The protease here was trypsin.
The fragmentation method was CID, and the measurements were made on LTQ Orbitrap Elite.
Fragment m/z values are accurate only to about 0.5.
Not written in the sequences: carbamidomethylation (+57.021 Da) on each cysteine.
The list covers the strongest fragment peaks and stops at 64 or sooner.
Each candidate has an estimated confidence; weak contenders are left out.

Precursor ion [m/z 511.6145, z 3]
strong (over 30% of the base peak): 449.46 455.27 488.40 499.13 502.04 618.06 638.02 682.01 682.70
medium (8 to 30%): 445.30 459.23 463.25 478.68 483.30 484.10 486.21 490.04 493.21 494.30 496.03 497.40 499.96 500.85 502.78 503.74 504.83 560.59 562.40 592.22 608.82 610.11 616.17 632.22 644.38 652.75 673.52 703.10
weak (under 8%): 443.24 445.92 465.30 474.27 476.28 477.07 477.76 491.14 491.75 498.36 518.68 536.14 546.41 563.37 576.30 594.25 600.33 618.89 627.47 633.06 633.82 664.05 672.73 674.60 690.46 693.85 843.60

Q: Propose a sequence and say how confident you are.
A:
1. AVKDTEAQKVSTQK [0.99]

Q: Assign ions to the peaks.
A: 682.01 -> y12^2, 455.27 -> y12^3, 618.06 -> y11^2, 445.30 -> y8^2 or y4-H2O, 560.59 -> y10^2, 562.40 -> y5, 644.38 -> b6, 463.25 -> y4, 486.21 -> b9^2, 690.46 -> y6, 563.37 -> y5 M+1

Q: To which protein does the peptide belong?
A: Titin (Ttn, A2ASS6), residues 34732 to 34745.

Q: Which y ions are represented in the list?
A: y4, y5, y6, y10, y11 and y12.

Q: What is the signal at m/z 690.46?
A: Peak at m/z 690.46, assigned y6: the last 6 residues (KVSTQK), charge 1+.

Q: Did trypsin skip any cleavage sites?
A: 2 missed, following K3 and K9.